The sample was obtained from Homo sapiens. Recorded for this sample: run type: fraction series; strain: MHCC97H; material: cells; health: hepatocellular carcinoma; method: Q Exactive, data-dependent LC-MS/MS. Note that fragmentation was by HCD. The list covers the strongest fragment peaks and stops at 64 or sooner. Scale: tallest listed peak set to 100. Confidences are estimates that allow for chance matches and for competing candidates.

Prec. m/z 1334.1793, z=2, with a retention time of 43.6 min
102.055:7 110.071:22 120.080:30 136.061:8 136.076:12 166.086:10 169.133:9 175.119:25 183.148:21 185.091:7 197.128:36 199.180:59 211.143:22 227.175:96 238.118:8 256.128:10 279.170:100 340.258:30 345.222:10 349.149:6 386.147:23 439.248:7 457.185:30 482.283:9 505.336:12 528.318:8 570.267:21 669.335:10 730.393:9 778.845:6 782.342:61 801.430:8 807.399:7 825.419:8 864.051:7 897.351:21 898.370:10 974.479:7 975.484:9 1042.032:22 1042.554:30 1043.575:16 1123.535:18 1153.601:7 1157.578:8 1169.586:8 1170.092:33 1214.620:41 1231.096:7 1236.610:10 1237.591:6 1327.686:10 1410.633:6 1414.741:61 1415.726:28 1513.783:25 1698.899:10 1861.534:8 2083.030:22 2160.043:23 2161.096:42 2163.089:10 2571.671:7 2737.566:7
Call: VTEPSAPC[Carbamidomethyl]QALVSIGDLQATFHGIR
Est. probability: 90%
Other possibilities: -
Monoisotopic mass: 2666.3486 Da
Error: -1.7 ppm
Matched intensity: 36%
Organism: Homo sapiens
Measured neutral mass: 2666.344 Da
Peak labels: 102.055 -> immonium E, 110.071 -> immonium H, 120.080 -> immonium F, 175.119 -> y1, 238.118 -> int. PSA-H2O, 256.128 -> int. PSA, 345.222 -> y3, 386.147 -> int. PC[Carbamidomethyl]Q, 457.185 -> int. APC[Carbamidomethyl]Q, 482.283 -> y4, 570.267 -> int. PC[Carbamidomethyl]QAL, 669.335 -> int. PC[Carbamidomethyl]QALV, 730.393 -> y6, 801.430 -> y7, 1042.032 -> y19²⁺, 1042.554 -> y9, 1157.578 -> y10, 1169.586 -> y22²⁺, 1214.620 -> y11, 1236.610 -> b12-NH3, 1327.686 -> y12, 1414.741 -> y13, 1513.783 -> y14, 2083.030 -> y19